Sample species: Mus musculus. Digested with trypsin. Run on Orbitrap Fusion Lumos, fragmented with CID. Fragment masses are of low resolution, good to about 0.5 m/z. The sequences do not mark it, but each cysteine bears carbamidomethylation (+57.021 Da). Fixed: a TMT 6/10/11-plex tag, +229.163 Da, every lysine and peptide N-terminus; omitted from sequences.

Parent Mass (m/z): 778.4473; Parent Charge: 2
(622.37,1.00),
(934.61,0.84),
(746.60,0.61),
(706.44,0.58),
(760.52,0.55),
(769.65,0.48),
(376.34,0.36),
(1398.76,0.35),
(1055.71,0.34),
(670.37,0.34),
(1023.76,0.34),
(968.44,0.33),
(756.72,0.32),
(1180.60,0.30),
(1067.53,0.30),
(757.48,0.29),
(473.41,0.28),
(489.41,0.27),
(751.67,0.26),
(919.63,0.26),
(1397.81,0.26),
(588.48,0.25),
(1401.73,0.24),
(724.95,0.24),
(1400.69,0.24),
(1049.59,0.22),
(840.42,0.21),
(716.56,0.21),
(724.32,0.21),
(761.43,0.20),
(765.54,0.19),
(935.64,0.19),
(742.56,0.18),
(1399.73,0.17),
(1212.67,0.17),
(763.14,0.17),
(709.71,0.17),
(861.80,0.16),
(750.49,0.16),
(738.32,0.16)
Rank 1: NYDFAQVLK
Est. probability: 0.99
Modified residues: only the fixed ones; Elemental formula: C67[13C]8H116N14[15N]2O19; Theoretical neutral mass: 1554.8812 Da; Error: -0.7 ppm; Cleavages seen: 6 of 8; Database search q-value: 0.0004; From protein: PAN2-PAN3 deadenylation complex catalytic subunit Pan2 (Pan2, Q8BGF7); Position in protein: 692-700; Taxon: Mus musculus; Order taken from the database: Y2-D3, F4-A5
Assignments:
y1	376.34
y2	489.41
y3	588.48
y4	716.56
y6	934.61
y8	1212.67
b3	622.37
b5	840.42
b6	968.44
b7	1067.53
b8	1180.60
y7 or b7-H2O	1049.59
prec-H2O^2+	769.65
y6 isotope	935.64